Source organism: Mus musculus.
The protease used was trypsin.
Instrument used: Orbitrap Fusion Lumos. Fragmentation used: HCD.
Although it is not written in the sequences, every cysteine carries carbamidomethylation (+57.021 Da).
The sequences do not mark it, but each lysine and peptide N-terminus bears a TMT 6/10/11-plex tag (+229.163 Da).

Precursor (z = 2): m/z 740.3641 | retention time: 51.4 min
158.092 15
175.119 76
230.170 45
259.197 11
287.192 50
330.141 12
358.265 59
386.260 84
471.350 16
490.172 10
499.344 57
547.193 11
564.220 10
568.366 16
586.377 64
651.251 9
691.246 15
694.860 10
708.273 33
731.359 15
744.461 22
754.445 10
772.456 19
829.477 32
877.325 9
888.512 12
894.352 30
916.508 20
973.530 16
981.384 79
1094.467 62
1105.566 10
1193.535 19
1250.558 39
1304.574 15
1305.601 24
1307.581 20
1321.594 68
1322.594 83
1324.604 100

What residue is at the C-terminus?
Arginine [R].

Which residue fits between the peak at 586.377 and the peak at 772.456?
The spacing of 186.079 matches tryptophan (W), whose residue mass is 186.079.

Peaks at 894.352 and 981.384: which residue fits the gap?
The interval measures 87.032 and matches serine (S), residue mass 87.032.

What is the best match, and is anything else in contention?
GVISWGSGCGDR (secure)

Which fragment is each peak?
158.09 y1-17, 175.12 y1, 230.17 tag ion, 259.20 a1, 287.19 b1, 330.14 y3-17, 358.27 a2, 386.26 b2, 471.35 a3, 490.17 y4-17, 499.34 b3, 547.19 y5-17, 564.22 y5, 568.37 b4-18, 586.38 b4, 651.25 y6, 691.25 y7-17, 708.27 y7, 731.36 p-18^2, 744.46 a5, 754.45 b5-18, 772.46 b5, 829.48 b6, 877.33 y8-17, 888.51 a7, 894.35 y8, 916.51 b7, 973.53 b8, 981.38 y9, 1094.47 y10, 1193.54 y11, 1305.60 b11

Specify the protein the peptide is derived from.
Coagulation factor XII (F12, Q80YC5), residues 564 to 575.

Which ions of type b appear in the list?
b1, b2, b3, b4, b5, b6, b7, b8 and b11.

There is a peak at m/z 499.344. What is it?
m/z 499.344 is assigned as b3, that is, the first 3 residues (GVI), charge 1+.

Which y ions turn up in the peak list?
y1, y5, y6, y7, y8, y9, y10 and y11.